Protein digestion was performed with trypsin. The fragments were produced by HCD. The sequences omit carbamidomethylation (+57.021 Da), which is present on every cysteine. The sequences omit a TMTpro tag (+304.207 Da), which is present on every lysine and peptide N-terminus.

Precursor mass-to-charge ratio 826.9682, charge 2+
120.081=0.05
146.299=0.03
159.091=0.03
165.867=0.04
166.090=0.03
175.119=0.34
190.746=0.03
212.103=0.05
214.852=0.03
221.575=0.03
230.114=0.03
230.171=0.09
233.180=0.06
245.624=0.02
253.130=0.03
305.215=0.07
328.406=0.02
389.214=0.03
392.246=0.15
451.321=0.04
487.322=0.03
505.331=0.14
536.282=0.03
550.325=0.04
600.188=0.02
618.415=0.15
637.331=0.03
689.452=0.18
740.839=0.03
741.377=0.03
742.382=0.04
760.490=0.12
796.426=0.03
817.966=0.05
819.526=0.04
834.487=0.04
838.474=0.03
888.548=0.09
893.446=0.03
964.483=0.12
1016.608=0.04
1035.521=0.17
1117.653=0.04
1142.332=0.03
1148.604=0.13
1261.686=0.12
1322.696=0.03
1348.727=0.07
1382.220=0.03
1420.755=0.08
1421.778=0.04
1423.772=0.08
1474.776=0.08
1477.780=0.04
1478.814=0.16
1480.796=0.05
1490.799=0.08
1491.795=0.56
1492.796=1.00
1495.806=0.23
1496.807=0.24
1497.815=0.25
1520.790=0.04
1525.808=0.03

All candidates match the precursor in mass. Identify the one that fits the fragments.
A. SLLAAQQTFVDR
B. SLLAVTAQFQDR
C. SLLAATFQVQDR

Candidate A: SLLAAQQTFVDR.

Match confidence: 99%
Labelled peaks:
120.081: F immonium
175.119: y1
305.215: cleaved tag
389.214: y3
392.246: b1
487.322: b2-H2O
505.331: b2
536.282: y4
618.415: b3
637.331: y5
689.452: b4
760.490: b5
817.966: precursor-H2O^2
888.548: b6
893.446: y7
964.483: y8
1016.608: b7
1035.521: y9
1117.653: b8
1148.604: y10
1261.686: y11
1478.814: b11